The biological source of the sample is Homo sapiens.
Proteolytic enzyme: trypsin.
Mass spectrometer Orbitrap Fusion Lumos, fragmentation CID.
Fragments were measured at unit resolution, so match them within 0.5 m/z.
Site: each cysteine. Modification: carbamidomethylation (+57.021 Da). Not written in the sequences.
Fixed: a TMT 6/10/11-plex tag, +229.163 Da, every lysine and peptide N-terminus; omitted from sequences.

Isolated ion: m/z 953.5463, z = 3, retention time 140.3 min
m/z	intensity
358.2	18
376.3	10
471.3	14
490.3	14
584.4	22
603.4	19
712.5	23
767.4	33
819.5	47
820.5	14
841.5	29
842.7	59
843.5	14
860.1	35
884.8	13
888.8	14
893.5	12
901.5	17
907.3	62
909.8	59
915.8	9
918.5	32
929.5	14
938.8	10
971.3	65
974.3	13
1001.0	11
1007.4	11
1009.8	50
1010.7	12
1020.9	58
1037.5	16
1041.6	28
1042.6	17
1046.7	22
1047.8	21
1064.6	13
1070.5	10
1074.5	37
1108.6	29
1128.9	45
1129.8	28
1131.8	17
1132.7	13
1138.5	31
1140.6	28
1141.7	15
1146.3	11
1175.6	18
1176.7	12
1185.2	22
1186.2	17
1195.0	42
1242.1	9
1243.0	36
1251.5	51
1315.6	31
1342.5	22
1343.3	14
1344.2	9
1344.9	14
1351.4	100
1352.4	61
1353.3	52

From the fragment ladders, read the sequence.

A precursor at m/z 953.5463 with charge 3+ means a neutral mass of 2857.617 Da.

y series (read from the C-terminus; start 19.018, water plus a proton):
y1 376.3: +357.3 = K(+229.16)
y2 490.3: +114.0 = N
y3 603.4: +113.1 = L/I
y5 819.5: +216.1 = possibly D + T, or E + S
y6 918.5: +99.0 = V
y7 1046.7: +128.2 = Q
y8 1175.6: +128.9 = E
From the final y ion to the whole peptide (MH+): 1683.0 = residues left unassigned

Here is the b series, read from the N-terminus and starting from a proton (1.007):
b1 358.2: +357.2 = Q with the terminal +229.16
b2 471.3: +113.1 = L/I
b3 584.4: +113.1 = L/I
b4 712.5: +128.1 = Q
b5 841.5: +129.0 = E
b7 1041.6: +200.1 = possibly A + E, or L/I + S, or T + V
b8 1140.6: +99.0 = V

Between the cleavages of b 1140.6 and y 1175.6, by the precursor mass: 543.4 = possibly K(+229.16) + W

Partial sequence: QLLQE{200.1}V{543.4}EQV{216.1}LNK. I and L are not distinguished.

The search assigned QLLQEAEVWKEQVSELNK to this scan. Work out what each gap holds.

AE accounts for the 200.1 gap (calc. 200.080).
WK[+229.1629] accounts for the 543.4 gap (calc. 543.337).
SE accounts for the 216.1 gap (calc. 216.075).
Its calculated mass is 2857.616 Da, and the precursor gives 2857.617.

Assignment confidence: 0.99
Fragment matches: 358.2 b1; 376.3 y1; 471.3 b2; 490.3 y2; 584.4 b3; 603.4 y3; 712.5 b4; 767.4 y9++; 819.5 y5; 820.5 y5 iso1; 841.5 b5; 842.7 b10++; 860.1 y10++; 907.3 b11++; 909.8 y11++; 918.5 y6; 971.3 b12++; 974.3 y12++; 1009.8 y13++; 1020.9 b13++; 1041.6 b7; 1042.6 b7 iso1; 1046.7 y7; 1074.5 y14++; 1128.9 b15++; 1138.5 y15++; 1140.6 b8; 1141.7 b8 iso1; 1175.6 y8; 1176.7 y8 iso1; 1185.2 b16++; 1195.0 y16++; 1242.1 b17++ or y17-H2O++; 1251.5 y17++